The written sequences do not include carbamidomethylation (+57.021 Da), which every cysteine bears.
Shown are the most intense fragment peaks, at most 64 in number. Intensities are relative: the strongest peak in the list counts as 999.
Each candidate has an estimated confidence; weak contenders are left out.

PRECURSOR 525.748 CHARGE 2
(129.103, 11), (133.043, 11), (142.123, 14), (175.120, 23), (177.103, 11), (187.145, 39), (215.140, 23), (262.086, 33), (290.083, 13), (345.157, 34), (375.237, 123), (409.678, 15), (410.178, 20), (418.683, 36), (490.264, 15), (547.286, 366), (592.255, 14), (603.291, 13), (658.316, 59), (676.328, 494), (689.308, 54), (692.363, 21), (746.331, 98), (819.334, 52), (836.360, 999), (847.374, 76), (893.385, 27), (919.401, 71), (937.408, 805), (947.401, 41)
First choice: ITCQ(deam)GDSLR
Certainty: 0.99
Modified residues: deamidation on Q4
Elemental formula: C41H71N13O17S
Cleavages seen: 7 of 8
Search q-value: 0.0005
Species: Homo sapiens
Neutral mass: 1049.481 Da
Order not fixed by the main ion series: S7-L8
Assigned peaks: y1 175.120 | y3 375.237 | y4 490.264 | y5 547.286 | y6 676.328 | y7 836.360 | y7^2+ 418.683 | y8 937.408 | b2 215.140 | y6-H2O 658.316 | y7-NH3 819.334 | y7-H2O^2+ 409.678 | y8-H2O 919.401 | a2 187.145 | int TC 262.086 | int CQ(deam) 290.083 | C(cam) immonium 133.043

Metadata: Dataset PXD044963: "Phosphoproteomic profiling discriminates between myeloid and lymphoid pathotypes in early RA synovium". Material from Homo sapiens was analysed. Sample conditions: material: synovial tissue biopsy; clinical group: rheumatoid arthritis, myeloid pathotype; treatment: none (treatment-naive); extract: total proteome. Protein digestion was performed with trypsin. The data come from Q Exactive.